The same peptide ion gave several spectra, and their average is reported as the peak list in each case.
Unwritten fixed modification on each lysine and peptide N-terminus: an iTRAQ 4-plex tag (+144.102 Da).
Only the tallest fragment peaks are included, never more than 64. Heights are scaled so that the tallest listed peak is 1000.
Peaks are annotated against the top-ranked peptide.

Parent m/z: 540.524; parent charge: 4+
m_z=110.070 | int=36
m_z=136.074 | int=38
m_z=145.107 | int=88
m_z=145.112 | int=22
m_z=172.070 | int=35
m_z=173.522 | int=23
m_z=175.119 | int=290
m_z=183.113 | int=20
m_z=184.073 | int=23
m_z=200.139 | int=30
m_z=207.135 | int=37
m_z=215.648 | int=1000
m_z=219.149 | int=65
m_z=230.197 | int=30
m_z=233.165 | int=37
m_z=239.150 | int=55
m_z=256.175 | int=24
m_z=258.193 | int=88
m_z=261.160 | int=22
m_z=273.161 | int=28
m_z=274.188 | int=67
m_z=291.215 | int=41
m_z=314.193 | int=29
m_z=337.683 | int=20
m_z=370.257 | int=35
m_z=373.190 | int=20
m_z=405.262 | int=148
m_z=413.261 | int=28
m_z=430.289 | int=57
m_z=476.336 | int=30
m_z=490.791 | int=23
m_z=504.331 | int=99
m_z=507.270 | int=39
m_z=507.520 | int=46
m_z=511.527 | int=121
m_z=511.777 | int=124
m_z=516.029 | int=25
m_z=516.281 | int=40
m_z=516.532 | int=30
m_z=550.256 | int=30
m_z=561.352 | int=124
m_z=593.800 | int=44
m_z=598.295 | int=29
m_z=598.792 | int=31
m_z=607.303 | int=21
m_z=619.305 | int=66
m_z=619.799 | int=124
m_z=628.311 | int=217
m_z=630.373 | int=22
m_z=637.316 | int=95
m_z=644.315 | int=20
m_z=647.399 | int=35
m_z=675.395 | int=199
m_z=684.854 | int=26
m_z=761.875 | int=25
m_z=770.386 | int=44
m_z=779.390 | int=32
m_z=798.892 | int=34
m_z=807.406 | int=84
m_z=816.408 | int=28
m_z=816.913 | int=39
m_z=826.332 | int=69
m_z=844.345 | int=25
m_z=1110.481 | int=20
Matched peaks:
175.119  y1
430.289  y3
215.648  y3++
273.161  y4++
337.683  y5++
258.193  b1
405.262  b2
504.331  b3
561.352  b4
675.395  b5
314.193  y2-NH3
413.261  y3-NH3
207.135  y3-NH3++
593.800  y10-H3PO4++
637.316  y11-H3PO4++
779.390  y14-H3PO4++
816.408  b14-H3PO4++
230.197  a1
476.336  a3
647.399  a5
516.029  precursor-H3PO4++++
172.070  int GN
256.175  int VR
145.107  tag ion
516.281  precursor-H3PO4++++ 13C
516.532  precursor-H3PO4++++ 13C2
816.913  b14-H3PO4++ 13C
Potential peptides:
* IFVGNISSS[Phospho]AREEDVRR	0.50
* IFVGNISS[Phospho]SAREEDVRR	0.45
* IFVGNIS[Phospho]SSAREEDVRR	0.05

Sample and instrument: The analysed material came from Plasmodium falciparum. For these spectra the fragmentation method was HCD.